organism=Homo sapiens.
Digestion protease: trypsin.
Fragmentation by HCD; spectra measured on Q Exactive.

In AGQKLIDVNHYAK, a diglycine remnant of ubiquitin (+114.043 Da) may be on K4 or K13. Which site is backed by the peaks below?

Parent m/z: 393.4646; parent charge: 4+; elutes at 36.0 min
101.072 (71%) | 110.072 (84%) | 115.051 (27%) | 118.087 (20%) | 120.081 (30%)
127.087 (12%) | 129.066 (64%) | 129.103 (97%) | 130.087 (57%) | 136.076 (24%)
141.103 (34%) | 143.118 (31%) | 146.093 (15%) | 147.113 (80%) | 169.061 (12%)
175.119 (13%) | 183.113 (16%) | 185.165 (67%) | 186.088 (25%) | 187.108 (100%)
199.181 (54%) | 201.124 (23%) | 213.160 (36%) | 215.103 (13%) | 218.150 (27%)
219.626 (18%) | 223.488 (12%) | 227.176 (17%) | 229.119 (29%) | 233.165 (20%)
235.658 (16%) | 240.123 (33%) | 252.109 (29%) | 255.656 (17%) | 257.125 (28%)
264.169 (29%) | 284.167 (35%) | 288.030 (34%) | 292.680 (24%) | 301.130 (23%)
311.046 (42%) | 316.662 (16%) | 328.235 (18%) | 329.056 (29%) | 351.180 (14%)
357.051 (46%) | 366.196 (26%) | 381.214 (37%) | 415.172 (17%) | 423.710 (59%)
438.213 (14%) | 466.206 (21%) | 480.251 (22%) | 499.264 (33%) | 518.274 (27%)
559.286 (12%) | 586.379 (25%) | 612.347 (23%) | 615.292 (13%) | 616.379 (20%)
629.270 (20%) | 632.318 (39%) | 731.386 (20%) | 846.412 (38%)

Localization to K4 is in line with y1 at 147.113, y7++ at 423.710 and y7 at 846.412; localization to K13 is not. Result: site K4, AGQK(gg)LIDVNHYAK.

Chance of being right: 99%
Explained peaks:
147.113 → y1
218.150 → y2
381.214 → y3
518.274 → y4
632.318 → y5
316.662 → y5++
731.386 → y6
366.196 → y6++
846.412 → y7
423.710 → y7++
480.251 → y8++
129.066 → b2
257.125 → b3
499.264 → b4
612.347 → b5
129.103 → y1-H2O
130.087 → y1-NH3
201.124 → y2-NH3
615.292 → y5-NH3
101.072 → a2
351.180 → internal VNH
415.172 → internal NHY
466.206 → internal DVNH
110.072 → immonium H
136.076 → immonium Y